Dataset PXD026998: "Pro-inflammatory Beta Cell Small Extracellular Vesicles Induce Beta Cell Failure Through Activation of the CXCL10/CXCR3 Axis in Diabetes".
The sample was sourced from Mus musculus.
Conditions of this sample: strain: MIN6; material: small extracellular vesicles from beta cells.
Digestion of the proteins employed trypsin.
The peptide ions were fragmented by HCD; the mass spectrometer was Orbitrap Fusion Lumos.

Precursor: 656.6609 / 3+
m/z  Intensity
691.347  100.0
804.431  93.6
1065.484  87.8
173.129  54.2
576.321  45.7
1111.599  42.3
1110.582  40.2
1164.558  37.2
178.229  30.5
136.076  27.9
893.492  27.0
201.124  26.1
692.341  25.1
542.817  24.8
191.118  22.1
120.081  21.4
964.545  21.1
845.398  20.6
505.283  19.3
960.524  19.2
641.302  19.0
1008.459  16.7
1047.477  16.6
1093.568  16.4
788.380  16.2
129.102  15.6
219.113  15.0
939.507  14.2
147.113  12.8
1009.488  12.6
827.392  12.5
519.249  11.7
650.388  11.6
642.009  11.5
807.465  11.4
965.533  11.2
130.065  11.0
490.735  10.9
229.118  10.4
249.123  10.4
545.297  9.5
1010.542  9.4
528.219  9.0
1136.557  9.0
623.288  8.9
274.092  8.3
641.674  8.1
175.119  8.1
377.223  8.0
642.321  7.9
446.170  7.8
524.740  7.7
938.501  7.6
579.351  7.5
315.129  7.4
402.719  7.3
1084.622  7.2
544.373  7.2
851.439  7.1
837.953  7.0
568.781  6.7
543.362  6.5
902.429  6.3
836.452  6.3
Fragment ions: 147.11 (y1 +K), 377.22 (y3 +MV), 505.28 (y5 +GA), 576.32 (y6 +A), 691.35 (y7 +D), 804.43 (y8 +L), 402.72 (y8^2+), 960.52 (y10 +GV), 528.22 (b4), 641.30 (b5 +L), 788.38 (b6 +F), 845.40 (b7 +G), 1008.46 (b8 +Y), 1065.48 (b9 +G), 1164.56 (b10 +V), 129.10 (y1-H2O), 623.29 (b5-H2O), 827.39 (b7-H2O), 1047.48 (b9-H2O), 902.43 (b17-H2O^2+), 249.12 (a2), 1136.56 (a10), 201.12 (int. LD-CO), 229.12 (int. LD), 315.13 (int. DAGA), 120.08 (F immonium), 136.08 (Y immonium)
First choice: EFNHLFGYGVLDAGAMVK
Match confidence: 99%
PTMs: none; Molecular formula: C91H134N22O25S; Monoisotopic mass: 1966.9611 Da; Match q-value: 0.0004; Source protein: Neuroendocrine convertase 2 (Pcsk2, P21661); Taxon: Mus musculus; Neutral mass: 1966.961 Da